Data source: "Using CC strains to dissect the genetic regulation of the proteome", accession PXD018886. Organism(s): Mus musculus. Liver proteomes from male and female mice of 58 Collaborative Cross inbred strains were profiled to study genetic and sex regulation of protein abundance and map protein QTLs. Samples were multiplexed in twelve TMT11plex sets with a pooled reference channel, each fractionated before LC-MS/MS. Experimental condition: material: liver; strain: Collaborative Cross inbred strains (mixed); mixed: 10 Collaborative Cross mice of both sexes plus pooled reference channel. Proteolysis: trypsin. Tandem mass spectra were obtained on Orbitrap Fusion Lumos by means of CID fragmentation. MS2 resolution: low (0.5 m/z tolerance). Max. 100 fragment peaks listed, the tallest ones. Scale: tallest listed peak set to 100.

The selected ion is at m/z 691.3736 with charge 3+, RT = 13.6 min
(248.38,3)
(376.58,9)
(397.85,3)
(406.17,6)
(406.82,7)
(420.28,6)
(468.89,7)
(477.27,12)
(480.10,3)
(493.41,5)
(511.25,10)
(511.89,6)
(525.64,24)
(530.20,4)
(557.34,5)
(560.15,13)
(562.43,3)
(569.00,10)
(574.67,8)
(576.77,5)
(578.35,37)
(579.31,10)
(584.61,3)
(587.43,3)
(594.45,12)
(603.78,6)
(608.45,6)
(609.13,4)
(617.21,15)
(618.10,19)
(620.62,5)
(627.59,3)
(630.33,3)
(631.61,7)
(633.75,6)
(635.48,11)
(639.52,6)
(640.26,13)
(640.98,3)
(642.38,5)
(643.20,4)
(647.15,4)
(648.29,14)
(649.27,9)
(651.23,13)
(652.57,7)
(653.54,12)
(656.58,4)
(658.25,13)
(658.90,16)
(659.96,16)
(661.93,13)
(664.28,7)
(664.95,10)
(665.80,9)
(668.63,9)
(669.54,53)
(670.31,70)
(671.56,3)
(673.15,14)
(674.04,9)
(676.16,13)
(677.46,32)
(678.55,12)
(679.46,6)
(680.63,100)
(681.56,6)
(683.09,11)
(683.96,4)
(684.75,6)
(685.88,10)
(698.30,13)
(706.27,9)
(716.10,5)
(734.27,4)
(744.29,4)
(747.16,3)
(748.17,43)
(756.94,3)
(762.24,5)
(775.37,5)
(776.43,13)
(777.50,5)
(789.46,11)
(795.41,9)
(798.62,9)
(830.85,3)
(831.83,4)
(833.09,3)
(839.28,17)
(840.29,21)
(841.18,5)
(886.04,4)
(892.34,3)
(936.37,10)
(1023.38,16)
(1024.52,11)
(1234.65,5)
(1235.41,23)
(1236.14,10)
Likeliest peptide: (+229.16)-PM(+15.99)GNGHPISC(+57.02)VVTTK(+229.16) (prob. 98%)
Modified residues: a TMT 6/10/11-plex tag on the N-terminus, oxidation on M2, carbamidomethylation on C10 and a TMT 6/10/11-plex tag on K15 | Molecular formula: C83[13C]8H152N22[15N]2O26S2 | Precursor mass error: +1.4 ppm | Share of listed intensity explained: 28% | Organism: Mus musculus | Precursor neutral mass: 2071.099 Da
Ion assignments:
mz,ion
477.27,y(2)
525.64,b(8)²⁺
569.00,y(8)²⁺ or b(9)²⁺
578.35,y(3)
579.31,y(3) iso1
617.21,y(9)²⁺ or a(4)
677.46,y(4)
678.55,y(4) iso1
685.88,y(10)²⁺
698.30,b(11)²⁺
748.17,b(12)²⁺
776.43,y(5)
777.50,y(5) iso1
789.46,b(13)-H2O²⁺
798.62,b(13)²⁺
839.28,b(6)
936.37,y(6) or b(7)
1023.38,y(7)
1024.52,y(7) iso1